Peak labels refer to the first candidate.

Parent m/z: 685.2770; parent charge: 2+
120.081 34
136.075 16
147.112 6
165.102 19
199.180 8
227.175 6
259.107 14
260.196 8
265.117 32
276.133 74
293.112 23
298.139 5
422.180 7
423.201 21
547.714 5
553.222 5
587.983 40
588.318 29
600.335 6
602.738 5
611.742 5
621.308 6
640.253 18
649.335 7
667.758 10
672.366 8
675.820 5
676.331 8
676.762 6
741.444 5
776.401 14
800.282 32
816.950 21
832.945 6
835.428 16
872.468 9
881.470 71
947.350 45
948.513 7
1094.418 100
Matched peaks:
mz,ion
422.180,y_3 +SC[Carbamidomethyl]R
553.222,y_4 +M
640.253,y_5 +S
800.282,y_6 +C[Carbamidomethyl]
947.350,y_7 +F
1094.418,y_8 +F
547.714,y_8^2
611.742,y_9^2 +Q
276.133,b_2 +FQ
423.201,b_3 +F
602.738,y_9-H2O^2
259.107,b_2-NH3
676.762,prec-NH3^2
120.081,Imm-F
Suggested sequence: FQFFC[Carbamidomethyl]SMSC[Carbamidomethyl]R - 99%
Chemical formula: C59H84N16O16S3 | Mass error: -1.4 ppm | Explained intensity: 49% | Bonds covered: 7 of 9 | Residues the ladder does not order: S8-R10

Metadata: Sample details: run type: standard. The experiment used HCD for fragmentation. The peptides are synthetic standards.